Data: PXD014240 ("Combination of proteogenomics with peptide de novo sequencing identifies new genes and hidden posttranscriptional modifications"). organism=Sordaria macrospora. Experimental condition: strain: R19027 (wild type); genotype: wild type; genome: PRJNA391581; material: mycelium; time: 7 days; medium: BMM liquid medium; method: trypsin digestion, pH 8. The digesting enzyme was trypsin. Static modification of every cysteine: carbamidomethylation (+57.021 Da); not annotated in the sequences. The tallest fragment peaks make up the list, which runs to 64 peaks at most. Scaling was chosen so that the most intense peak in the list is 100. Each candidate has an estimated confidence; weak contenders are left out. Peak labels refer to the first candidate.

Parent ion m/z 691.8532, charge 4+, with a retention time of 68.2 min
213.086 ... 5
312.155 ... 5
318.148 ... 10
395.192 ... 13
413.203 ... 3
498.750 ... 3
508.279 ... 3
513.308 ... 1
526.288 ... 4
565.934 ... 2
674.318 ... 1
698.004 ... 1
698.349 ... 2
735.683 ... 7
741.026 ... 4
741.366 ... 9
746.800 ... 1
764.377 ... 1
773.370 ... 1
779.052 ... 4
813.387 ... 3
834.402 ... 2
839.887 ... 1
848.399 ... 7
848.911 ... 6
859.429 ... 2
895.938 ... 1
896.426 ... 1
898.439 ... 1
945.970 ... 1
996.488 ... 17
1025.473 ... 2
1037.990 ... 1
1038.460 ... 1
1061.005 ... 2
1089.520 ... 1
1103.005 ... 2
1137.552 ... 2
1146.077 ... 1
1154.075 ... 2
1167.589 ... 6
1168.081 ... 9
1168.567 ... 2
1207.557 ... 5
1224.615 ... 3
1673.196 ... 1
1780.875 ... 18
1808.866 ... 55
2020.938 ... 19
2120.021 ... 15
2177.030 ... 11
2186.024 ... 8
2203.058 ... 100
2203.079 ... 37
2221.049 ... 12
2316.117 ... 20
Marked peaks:
m/z 318.148: y3 +MPA
m/z 1061.005: y20++
m/z 513.308: b5
m/z 859.429: b8 +MTN
m/z 996.488: b9 +H
m/z 498.750: b9++
m/z 848.399: b16++
m/z 565.934: b16+++
m/z 1808.866: b17 +L
m/z 2020.938: b19 +PD
m/z 674.318: b19+++
m/z 2120.021: b20 +V
m/z 2221.049: b21 +T
m/z 741.026: b21+++
m/z 1167.589: b22++ +L
m/z 839.887: b16-NH3++
m/z 895.938: b17-H2O++
m/z 896.426: b17-NH3++
m/z 2203.058: b21-H2O
m/z 2316.117: b22-H2O
m/z 1780.875: a17
m/z 213.086: int(PD)
m/z 312.155: int(PDV)
m/z 413.203: int(PDVT)
m/z 526.288: int(PDVTL)
m/z 741.366: b21+++ iso1
m/z 1168.081: b22++ iso1
First choice: KGDVLMTNHPSYGGTHLPDVTLIMPA (highly likely, 90%)
PTMs: none
Precursor error: +4.1 ppm
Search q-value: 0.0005